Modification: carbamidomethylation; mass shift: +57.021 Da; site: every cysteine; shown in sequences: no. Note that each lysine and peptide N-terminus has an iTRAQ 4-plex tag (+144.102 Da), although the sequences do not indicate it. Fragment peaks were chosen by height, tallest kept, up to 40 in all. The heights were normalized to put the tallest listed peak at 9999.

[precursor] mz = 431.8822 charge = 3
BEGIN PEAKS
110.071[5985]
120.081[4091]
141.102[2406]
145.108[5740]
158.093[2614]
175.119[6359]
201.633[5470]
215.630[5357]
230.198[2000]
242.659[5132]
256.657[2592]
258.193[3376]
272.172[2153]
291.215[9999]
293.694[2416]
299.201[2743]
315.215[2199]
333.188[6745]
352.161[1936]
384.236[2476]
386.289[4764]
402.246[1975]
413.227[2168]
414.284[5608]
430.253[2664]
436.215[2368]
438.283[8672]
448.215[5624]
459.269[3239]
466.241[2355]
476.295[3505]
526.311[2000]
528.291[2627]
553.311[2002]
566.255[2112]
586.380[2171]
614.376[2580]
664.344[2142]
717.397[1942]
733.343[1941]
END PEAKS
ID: IGSGCNLDSAR
Confidence: 0.99
Lower-ranked matches: none found
Modified residues: only the fixed ones; Error: -1.3 ppm; Matched intensity: 31%; Observed mass: 1292.625 Da; Peptide ends: one end was not made by the enzyme
Labelled peaks:
BEGIN PEAKS
110.071[5985] unassigned
120.081[4091] unassigned
141.102[2406] unassigned
145.108[5740] intact tag
158.093[2614] y1-NH3+
175.119[6359] y1+
201.633[5470] unassigned
215.630[5357] unassigned
230.198[2000] a1+
242.659[5132] unassigned
256.657[2592] unassigned
258.193[3376] b1+
272.172[2153] unassigned
291.215[9999] unassigned
293.694[2416] unassigned
299.201[2743] unassigned
315.215[2199] b2+
333.188[6745] y3+
352.161[1936] unassigned
384.236[2476] b3-H2O+
386.289[4764] unassigned
402.246[1975] b3+
413.227[2168] unassigned
414.284[5608] unassigned
430.253[2664] unassigned
436.215[2368] unassigned
438.283[8672] unassigned
448.215[5624] y4+
459.269[3239] b4+
466.241[2355] unassigned
476.295[3505] unassigned
526.311[2000] unassigned
528.291[2627] unassigned
553.311[2002] unassigned
566.255[2112] unassigned
586.380[2171] unassigned
614.376[2580] unassigned
664.344[2142] unassigned
717.397[1942] unassigned
733.343[1941] b6+
END PEAKS

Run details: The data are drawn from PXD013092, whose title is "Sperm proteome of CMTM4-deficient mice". The biological material was derived from Mus musculus. Sample details: material: sperm; itraq mix: Cmtm4 knockout and wild type. Cleaved with trypsin. For these measurements the instrument was Q Exactive.